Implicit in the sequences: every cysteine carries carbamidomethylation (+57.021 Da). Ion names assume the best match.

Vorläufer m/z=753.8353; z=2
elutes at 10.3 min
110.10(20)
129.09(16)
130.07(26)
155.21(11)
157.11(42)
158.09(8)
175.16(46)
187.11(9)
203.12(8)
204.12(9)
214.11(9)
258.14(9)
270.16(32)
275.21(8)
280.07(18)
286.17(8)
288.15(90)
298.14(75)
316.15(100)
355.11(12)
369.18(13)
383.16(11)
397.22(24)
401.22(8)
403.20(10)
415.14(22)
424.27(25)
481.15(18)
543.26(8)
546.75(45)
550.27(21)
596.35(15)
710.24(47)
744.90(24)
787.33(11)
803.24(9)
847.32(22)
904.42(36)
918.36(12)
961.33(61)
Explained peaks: 175.16 y1 +R | 403.20 y3 +LD | 550.27 y4 +F | 710.24 y5 +C | 847.32 y6 +H | 424.27 y6^2+ | 904.42 y7 +G | 961.33 y8 +G | 481.15 y8^2+ | 546.75 y9^2+ +M | 596.35 y10^2+ +V | 316.15 b2 +EW | 415.14 b3 +V | 157.11 y1-H2O | 298.14 b2-H2O | 397.22 b3-H2O | 288.15 a2 | 744.90 p-H2O^2+ | 110.10 imm. H
Matches:
1) EWVMGGHCFLDR: 0.99
Mods: only the fixed ones; Mass error: +1.1 ppm; Explained intensity: 74%; Bonds covered: 9 of 11; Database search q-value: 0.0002; Residues whose order the peaks leave open: E1-W2, L10-D11

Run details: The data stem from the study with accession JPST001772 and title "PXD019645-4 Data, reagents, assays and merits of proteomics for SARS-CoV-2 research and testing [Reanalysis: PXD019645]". Cell lysates digested, fractionated, analysed by LC-MS/MS on an Orbitrap Fusion Lumos. The digestion used trypsin. Acquired on Orbitrap Fusion Lumos. Fragment tolerance: 0.5 m/z.